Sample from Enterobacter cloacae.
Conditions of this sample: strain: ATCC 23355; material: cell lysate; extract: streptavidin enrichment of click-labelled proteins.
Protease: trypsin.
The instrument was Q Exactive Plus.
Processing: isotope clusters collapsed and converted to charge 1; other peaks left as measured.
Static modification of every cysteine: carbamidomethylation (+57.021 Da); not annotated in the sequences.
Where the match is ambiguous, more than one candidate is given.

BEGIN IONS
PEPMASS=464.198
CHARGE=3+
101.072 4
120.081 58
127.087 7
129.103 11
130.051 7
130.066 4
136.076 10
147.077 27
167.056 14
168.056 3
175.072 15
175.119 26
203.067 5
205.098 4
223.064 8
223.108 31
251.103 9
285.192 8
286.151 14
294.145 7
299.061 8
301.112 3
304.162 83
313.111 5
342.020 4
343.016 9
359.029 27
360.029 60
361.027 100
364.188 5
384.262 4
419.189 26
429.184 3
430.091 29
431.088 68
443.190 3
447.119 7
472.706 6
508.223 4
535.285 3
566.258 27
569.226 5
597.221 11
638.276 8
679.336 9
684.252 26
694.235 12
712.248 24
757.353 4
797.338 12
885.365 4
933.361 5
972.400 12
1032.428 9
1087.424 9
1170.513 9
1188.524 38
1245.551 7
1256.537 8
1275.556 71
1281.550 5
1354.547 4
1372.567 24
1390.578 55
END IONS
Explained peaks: {"y1 +R": 175.119, "y2 +E": 304.162, "y3 +D": 419.189, "y4 +F": 566.258, "y5 +L": 679.336, "y7 +SE[Cation:Ca]": 933.361, "y8 +V": 1032.428, "y10 +GV": 1188.524, "y11 +S": 1275.556, "y11²⁺": 638.276, "b2 +DS": 203.067, "b7": 712.248, "b9 +LF": 972.400, "b10 +D": 1087.424, "y2-H2O": 286.151, "y10-H2O": 1170.513, "b7-H2O": 694.235, "a2": 175.072, "a7": 684.252, "precursor": 1390.578, "imm. F": 120.081}
Sequence: DSGVVSELFDER plus a calcium ion in place of two protons (+37.947 Da), site not determined, probability 90%